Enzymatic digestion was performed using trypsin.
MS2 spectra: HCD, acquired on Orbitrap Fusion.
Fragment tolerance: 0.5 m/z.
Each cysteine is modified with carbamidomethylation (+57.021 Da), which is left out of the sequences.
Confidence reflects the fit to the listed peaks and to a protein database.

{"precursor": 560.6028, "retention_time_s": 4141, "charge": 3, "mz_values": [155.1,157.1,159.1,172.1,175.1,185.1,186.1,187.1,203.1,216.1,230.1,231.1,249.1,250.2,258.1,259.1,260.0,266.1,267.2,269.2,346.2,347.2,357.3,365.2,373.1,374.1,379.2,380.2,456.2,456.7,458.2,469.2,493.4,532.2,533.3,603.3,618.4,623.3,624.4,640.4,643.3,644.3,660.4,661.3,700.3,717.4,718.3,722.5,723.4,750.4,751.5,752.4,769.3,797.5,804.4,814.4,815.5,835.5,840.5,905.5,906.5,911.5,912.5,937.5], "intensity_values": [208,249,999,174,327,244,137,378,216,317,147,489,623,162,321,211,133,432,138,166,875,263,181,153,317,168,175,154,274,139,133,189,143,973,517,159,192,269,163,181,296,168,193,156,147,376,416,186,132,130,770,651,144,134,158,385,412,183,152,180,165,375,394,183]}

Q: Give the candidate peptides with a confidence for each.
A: EFNIHQPPGQWGNR
Posterior probability: 0.99

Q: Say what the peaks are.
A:
| m/z | ion |
|---|---|
| 159.1 | immonium W |
| 532.2 | y4 |
| 346.2 | y3 |
| 249.1 | a2 |
| 814.4 | y7 |
| 717.4 | y6 |
| 911.5 | y8 |
| 175.1 | y1 |
| 643.3 | y5-NH3 |
| 456.2 | y8²⁺ |
| 623.3 | b5-H2O |
| 157.1 | y1-H2O |
| 660.4 | y5 |